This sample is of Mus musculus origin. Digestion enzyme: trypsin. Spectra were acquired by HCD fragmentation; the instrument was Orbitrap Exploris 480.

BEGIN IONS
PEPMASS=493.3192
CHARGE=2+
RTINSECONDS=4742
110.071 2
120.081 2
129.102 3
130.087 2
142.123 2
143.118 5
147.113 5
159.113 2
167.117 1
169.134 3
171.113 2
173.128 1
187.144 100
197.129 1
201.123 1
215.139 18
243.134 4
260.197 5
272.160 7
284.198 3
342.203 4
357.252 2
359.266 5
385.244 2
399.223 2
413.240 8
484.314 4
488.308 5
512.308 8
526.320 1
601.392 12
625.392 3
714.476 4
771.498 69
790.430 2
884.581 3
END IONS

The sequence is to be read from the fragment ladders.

The 2+ precursor ion, m/z 493.3192, has neutral mass 984.624 Da.

y-ion series, C-terminus onward, starting at 19.018 (water plus a proton):
y1 147.113: +128.095 = K
y2 260.197: +113.084 = L/I
y3 359.266: +99.069 = V
y4 488.308: +129.042 = E
y5 601.392: +113.084 = L/I
y6 714.476: +113.084 = L/I
y7 771.498: +57.022 = G
y8 884.581: +113.083 = L/I
Delta mass, final y ion to intact peptide (MH+): 101.05 = T

b-ion ladder, read starting at the N-terminus, from a single proton (1.007):
b2 215.139: +214.132 = possibly L/I + T
b3 272.160: +57.021 = G
b4 385.244: +113.084 = L/I

The peptide TLGILEVLK is the match, with a theoretical mass of 984.622 Da. These steps cannot tell L from I.

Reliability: near certain
Annotation:
- y1-H2O, 129.102
- y1-NH3, 130.087
- int(LG-CO), 143.118
- y1, 147.113
- int(LG), 171.113
- a2, 187.144
- b2-H2O, 197.129
- b2, 215.139
- int(LE), 243.134
- y2, 260.197
- b3, 272.160
- int(LGI), 284.198
- int(LEV), 342.203
- a4, 357.252
- y3, 359.266
- b4, 385.244
- int(GILE), 413.240
- precursor-H2O^2+, 484.314
- y4, 488.308
- y5, 601.392
- y6, 714.476
- y7, 771.498
- y8, 884.581